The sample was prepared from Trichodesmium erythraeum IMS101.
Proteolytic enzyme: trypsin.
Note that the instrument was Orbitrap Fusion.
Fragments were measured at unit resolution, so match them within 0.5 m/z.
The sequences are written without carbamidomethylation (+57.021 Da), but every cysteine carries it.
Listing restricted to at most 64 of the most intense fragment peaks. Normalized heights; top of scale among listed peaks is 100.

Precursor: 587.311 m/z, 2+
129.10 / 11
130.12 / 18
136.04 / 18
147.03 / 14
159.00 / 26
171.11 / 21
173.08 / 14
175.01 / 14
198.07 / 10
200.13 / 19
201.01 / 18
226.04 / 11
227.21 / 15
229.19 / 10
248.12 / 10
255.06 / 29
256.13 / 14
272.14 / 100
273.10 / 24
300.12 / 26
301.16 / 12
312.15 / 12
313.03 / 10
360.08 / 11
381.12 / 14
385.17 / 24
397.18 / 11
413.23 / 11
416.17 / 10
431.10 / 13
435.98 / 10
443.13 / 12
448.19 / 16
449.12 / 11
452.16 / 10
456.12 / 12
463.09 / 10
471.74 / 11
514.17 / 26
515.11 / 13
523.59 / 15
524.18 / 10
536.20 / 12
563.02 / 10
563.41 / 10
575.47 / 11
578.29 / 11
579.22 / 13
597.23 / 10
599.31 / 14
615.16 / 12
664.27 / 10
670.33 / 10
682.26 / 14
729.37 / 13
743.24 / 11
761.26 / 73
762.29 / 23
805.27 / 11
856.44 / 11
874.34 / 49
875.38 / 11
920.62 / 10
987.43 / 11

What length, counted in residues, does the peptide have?
It has 10 residues.

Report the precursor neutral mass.
1172.607 Da, i.e. (m/z − 1.00728) × 2.

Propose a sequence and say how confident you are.
  WILPTDAETK [0.99]

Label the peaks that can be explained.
[(147.03, "y1"), (248.12, "y2"), (272.14, "a2"), (300.12, "b2"), (360.08, "y3-NH3"), (381.12, "y7++"), (385.17, "a3"), (413.23, "b3"), (431.10, "y4-NH3"), (448.19, "y4"), (578.29, "precursor-H2O++"), (664.27, "y6"), (743.24, "y7-H2O"), (761.26, "y7"), (762.29, "y7 13C"), (874.34, "y8"), (875.38, "y8 13C"), (987.43, "y9")]

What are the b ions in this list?
b2 and b3.

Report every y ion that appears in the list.
y1, y2, y4, y6, y7, y8 and y9.

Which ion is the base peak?
At m/z 272.14: a2, corresponding to the first 2 residues (WI), charge 1+, minus CO.

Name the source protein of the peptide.
Uncharacterized protein (Tery_4120, Q10X96), residues 478 to 487.